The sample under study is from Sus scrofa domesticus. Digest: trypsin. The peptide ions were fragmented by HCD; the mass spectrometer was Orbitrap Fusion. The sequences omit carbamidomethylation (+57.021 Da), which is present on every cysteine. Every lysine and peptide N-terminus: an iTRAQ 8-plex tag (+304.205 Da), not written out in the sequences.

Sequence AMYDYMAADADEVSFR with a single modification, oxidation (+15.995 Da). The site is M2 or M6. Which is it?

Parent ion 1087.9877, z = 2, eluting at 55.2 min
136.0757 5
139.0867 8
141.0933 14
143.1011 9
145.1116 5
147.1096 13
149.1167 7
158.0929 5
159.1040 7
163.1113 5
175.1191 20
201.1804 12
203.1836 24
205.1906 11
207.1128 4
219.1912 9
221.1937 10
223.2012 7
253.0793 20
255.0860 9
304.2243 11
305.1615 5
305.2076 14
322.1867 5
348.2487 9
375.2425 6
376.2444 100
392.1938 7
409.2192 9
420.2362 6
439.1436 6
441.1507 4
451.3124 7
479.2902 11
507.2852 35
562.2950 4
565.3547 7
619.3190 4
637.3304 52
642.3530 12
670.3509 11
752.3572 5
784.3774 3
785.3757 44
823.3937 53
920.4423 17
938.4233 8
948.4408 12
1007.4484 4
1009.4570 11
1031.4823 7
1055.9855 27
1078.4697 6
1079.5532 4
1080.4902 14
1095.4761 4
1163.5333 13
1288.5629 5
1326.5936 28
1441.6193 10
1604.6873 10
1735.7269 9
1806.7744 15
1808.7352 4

M6 is the site: AMYDYM[Oxidation]AADADEVSFR. M6, not M2, is consistent with b2 at 507.2852, b4 at 785.3757 and b5 at 948.4408.

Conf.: 99%
Ion assignments:
ion	m/z
b1	376.2444
y7	823.3937
y5	637.3304
b4	785.3757
b2	507.2852
y12-CH4SO	1326.5936
parent-CH4SO(2+)	1055.9855
y1	175.1191
a5	920.4423
y10	1080.4902
y11-CH4SO	1163.5333
a3	642.3530
b5	948.4408
b3	670.3509
a2	479.2902
y9	1009.4570
y14-CH4SO	1604.6873
y13-CH4SO	1441.6193
a1	348.2487
y3	409.2192
y15-CH4SO	1735.7269
y8	938.4233
b6-CH4SO	1031.4823
y3-NH3	392.1938
y2	322.1867
immonium Y	136.0757
y6	752.3572
y2-NH3	305.1615
y1-NH3	158.0929
y5-H2O	619.3190
b6	1095.4761